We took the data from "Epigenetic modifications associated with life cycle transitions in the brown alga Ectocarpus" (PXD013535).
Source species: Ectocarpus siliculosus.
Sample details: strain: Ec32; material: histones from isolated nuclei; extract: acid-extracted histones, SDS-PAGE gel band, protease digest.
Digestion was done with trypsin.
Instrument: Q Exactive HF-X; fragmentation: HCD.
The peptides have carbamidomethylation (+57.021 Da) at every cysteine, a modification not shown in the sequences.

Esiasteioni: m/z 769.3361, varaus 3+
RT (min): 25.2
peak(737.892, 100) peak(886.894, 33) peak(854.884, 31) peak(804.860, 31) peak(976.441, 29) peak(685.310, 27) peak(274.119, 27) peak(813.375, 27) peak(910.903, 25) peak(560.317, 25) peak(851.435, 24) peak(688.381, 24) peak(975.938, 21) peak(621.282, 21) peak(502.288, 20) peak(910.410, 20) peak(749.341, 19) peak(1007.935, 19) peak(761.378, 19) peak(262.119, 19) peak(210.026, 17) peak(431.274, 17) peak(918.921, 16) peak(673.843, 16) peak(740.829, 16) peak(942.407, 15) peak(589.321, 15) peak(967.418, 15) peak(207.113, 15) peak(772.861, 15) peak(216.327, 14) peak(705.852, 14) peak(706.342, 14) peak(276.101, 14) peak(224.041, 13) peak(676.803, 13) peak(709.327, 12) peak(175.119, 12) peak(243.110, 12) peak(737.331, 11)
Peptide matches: {"GSFNQM(+15.99)QQQDM(+15.99)QYQEQRK": "almost certain"}
Modified residues: oxidation on M6 and oxidation on M11 | Chemical formula: C93H144N30O35S2 | Calculated monoisotopic mass: 2304.9852 Da | Bonds covered: 10 of 17 | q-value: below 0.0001 | From protein: Uncharacterized protein (Esi_0245_0008, D7FT52) | Position in protein: 74-91 | Organism: Ectocarpus siliculosus | Order not shown by the fragments: G1-F3, N4-Q5, D10-Q12, Q16-K18
Annotated peaks:
- b3-H2O, 274.119
- y3, 431.274
- y4, 560.317
- y9²⁺, 621.282
- y10-NH3²⁺, 676.803
- y10²⁺, 685.310
- y5, 688.381
- y11-NH3²⁺, 740.829
- y11²⁺, 749.341
- y12-NH3²⁺, 804.860
- y12²⁺, 813.375
- y6, 851.435
- y13²⁺, 886.894
- y14-NH3²⁺, 942.407
- y15-CH4SO²⁺, 975.938
- y15-CH4SO²⁺ 13C, 976.441
- y15²⁺, 1007.935